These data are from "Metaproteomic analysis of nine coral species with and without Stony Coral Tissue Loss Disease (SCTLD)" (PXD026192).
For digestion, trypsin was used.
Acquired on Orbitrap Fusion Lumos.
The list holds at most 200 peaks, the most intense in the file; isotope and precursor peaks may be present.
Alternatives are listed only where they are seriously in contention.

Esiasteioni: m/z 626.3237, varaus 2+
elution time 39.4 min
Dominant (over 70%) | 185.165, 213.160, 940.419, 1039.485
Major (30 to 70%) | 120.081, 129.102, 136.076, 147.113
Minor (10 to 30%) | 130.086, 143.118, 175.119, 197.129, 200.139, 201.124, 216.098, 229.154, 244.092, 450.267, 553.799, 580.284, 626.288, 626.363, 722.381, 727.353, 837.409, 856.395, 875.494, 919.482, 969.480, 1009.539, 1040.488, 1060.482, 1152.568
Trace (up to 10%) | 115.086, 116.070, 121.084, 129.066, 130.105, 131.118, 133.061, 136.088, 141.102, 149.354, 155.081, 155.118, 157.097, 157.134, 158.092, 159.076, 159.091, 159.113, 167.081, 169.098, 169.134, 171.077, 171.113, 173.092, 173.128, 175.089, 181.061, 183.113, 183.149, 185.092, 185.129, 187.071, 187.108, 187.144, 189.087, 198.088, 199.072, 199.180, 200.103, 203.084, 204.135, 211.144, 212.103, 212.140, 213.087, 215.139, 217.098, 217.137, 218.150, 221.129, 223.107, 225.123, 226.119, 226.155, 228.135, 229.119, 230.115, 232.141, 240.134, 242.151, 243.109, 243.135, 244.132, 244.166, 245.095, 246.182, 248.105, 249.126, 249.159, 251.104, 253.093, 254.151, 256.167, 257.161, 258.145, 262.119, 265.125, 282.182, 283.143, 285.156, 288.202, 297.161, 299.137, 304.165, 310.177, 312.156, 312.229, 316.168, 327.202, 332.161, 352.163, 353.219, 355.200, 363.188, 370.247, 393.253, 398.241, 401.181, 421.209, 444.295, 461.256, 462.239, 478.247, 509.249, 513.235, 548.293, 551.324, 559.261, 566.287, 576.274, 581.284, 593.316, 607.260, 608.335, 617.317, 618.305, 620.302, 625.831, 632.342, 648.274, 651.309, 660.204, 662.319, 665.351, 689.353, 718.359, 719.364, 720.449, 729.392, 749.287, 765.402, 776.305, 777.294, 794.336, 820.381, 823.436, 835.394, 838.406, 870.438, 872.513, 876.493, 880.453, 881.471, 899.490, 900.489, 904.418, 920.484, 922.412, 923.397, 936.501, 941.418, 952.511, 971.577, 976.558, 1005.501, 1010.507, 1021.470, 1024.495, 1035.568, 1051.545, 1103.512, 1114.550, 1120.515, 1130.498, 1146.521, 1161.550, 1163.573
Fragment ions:
147.113 y1 +K
246.182 y2 +V
393.253 y3 +F
450.267 y4 +G
551.324 y5 +T
608.335 y6 +G
722.381 y7 +N
837.409 y8 +D
940.419 y9 +C
1039.485 y10 +V
1152.568 y11 +L
213.160 b2 +VL
312.229 b3 +V
129.102 y1-H2O
130.086 y1-NH3
229.154 y2-NH3
820.381 y8-NH3
922.412 y9-H2O
923.397 y9-NH3
1021.470 y10-H2O
185.165 a2
617.317 prec-H2O 2+
159.076 int(GT)
175.089 int(VC-CO)
198.088 int(GTG-H2O)
203.084 int(VC)
216.098 int(GTG)
304.165 int(GFV)
316.168 int(LVC)
120.081 immonium F
121.084 immonium F M+1
130.105 y1-H2O M+1
838.406 y8 M+1
941.418 y9 M+1
1040.488 y10 M+1
Best hit: VLVCDNGTGFVK
Assignment confidence: secure, 99%
Mods: none
Molecular formula: C55H90N14O17S
Explained intensity: 41%
Stretches of unproven order: none